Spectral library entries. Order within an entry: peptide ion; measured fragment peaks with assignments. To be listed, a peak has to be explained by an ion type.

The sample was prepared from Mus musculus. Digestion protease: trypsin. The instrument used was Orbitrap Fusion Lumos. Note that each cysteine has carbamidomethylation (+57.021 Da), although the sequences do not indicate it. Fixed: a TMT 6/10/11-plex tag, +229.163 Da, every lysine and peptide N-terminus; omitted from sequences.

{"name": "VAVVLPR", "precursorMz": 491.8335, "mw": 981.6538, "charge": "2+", "mz_values": [112.087,158.092,171.112,175.119,230.170,255.145,270.181,272.171,301.243,329.238,368.228,372.280,383.263,385.255,400.275,471.349,484.323,499.343,570.417,583.391,598.412,654.429,683.500,711.496], "intensity_values": [5,9,5,26,81,62,18,27,25,34,15,3,3,7,52,10,8,99,7,8,100,39,4,39], "ion": ["R-NH3 immonium","y1-NH3","int AV","y1","intact tag","y2-NH3","int AVV","y2","a1","b1","y3-NH3","a2","int AVVL","y3","b2","a3","y4","b3","a4","y5","b4","y6","a5","b5"]}
Estimated probability: 0.99

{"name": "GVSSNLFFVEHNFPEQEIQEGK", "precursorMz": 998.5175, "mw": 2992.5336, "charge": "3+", "mz_values": [110.071,120.081,230.170,252.108,355.159,358.265,376.276,433.297,562.339,674.367,690.398,723.881,759.455,787.451,906.522,932.525,934.520,1081.586,1180.653,1286.678,1309.696,1433.749,1560.799], "intensity_values": [38,29,57,17,19,21,18,52,21,68,40,14,17,100,16,22,88,74,23,71,47,17,19], "ion": ["H immonium","F immonium","intact tag","int HN","int PEQ","a2","y1","y2","y3","b5","y4","b11 2+","a6","b6","a7","y6","b7","b8","b9","y9","b10","y10","b12"]}
Estimated probability: 0.99

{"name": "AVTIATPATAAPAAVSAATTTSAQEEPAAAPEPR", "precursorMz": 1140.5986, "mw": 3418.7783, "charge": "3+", "mz_values": [169.097,175.118,240.134,252.134,255.145,270.144,272.171,301.207,311.170,339.202,341.182,400.275,412.219,426.234,481.240,498.266,501.323,552.278,569.303,586.410,596.396,614.407,640.342,685.443,758.494,768.481,786.492,808.431,937.472,954.579,1037.616,1055.632,1066.515,1108.655,1126.664,1194.573,1197.702,1265.612,1352.639,1436.841,1453.688,1554.742,1655.779], "intensity_values": [36,8,52,38,15,9,67,8,10,14,7,12,9,5,8,36,28,5,28,6,9,38,5,60,9,14,100,42,17,13,13,9,10,52,24,11,93,12,12,6,14,7,7], "ion": ["int PA","y1","int AAP","int ATP-H2O","y2-NH3","int ATP","y2","b1","int AAPA","int PAAV","int ATPA","b2","int PATAA","int PAAVS","y4-NH3","y4","b3","y5-NH3","y5","a4","b4-H2O","b4","y6","b5","a6","b6-H2O","b6","y8","y9","b8","b9-H2O","b9","y10","b10-H2O","b10","y11","b11","y12","y13","b14","y14","y15","y16"]}
Estimated probability: 0.99

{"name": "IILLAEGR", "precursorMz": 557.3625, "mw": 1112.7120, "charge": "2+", "mz_values": [112.087,158.092,175.118,215.113,227.175,230.170,232.140,298.213,315.259,340.259,343.253,344.155,411.297,415.193,456.338,541.426,545.302,569.421,654.510,658.387,682.505,753.543,771.471,882.585], "intensity_values": [7,15,22,15,12,100,78,6,28,10,45,6,5,11,46,9,6,80,8,26,43,37,56,16], "ion": ["R-NH3 immonium","y1-NH3","y1","y2-NH3","int IL","intact tag","y2","int LLA","a1","int ILL","b1","y3-NH3","int ILLA","y4-NH3","b2","a3","y5","b3","a4","y6","b4","b5","y7","b6"]}
Estimated probability: 0.99

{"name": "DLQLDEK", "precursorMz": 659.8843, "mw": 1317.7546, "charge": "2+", "mz_values": [230.170,345.197,376.275,430.286,458.281,487.307,505.318,558.345,586.339,620.345,671.431,699.424,733.430,814.451,844.462,861.487,943.492,974.572], "intensity_values": [100,57,36,13,31,5,52,12,53,30,5,14,22,54,7,19,18,19], "ion": ["intact tag","b1","y1","a2","b2","y2-H2O","y2","a3","b3","y3","a4","b4","y4","b5","y5-NH3","y5","b6","y6"]}
Estimated probability: 0.99